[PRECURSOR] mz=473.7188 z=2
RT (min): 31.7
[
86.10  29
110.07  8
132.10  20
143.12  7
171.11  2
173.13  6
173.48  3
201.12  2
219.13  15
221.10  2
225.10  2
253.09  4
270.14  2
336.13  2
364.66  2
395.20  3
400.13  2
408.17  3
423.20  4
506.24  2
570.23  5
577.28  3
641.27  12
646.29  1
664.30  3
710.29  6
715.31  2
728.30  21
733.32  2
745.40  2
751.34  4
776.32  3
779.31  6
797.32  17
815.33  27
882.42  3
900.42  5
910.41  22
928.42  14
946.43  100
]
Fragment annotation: 132.10 -> y1 +I, 219.13 -> y2 +S, 776.32 -> y7, 171.11 -> b2 +GL, 423.20 -> b4 +DH, 570.23 -> b5 +M[Oxidation], 641.27 -> b6 +A, 728.30 -> b7 +S, 364.66 -> b7++, 815.33 -> b8 +S, 408.17 -> b8++, 201.12 -> y2-H2O, 506.24 -> b5-CH4SO, 577.28 -> b6-CH4SO, 664.30 -> b7-CH4SO, 710.29 -> b7-H2O, 751.34 -> b8-CH4SO, 797.32 -> b8-H2O, 143.12 -> a2, 395.20 -> a4, 946.43 -> parent, 225.10 -> internal DH-CO, 253.09 -> internal DH, 400.13 -> internal DHM[Oxidation], 86.10 -> immonium L/I, 110.07 -> immonium H
Best candidate: GLDHM[Oxidation]ASSI
Reliability: 99%
Not ruled out: nothing close
Modified residues: oxidation on M5
Elemental formula: C38H63N11O15S
Calculated monoisotopic mass: 945.4226 Da
Cleavages seen: 6 of 8
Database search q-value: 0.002
Protein match: Heterogeneous nuclear ribonucleoprotein M (HNRNPM, P52272)
Protein's organism: Homo sapiens
Measured neutral mass: 945.423 Da
Stretches of unproven order: G1-L2, D3-H4

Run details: Taxon: Homo sapiens. Conditions of this sample: run type: fraction series; strain: SK-N-MC expressing HLA-A*02:01; material: cells; health: Ewing sarcoma; treatment: untreated; extract: HLA class I peptides (bb7.2 immunoprecipitation); fraction: 7. Was there a digestion step? No, the peptides were measured without protease treatment. Run on Orbitrap Fusion.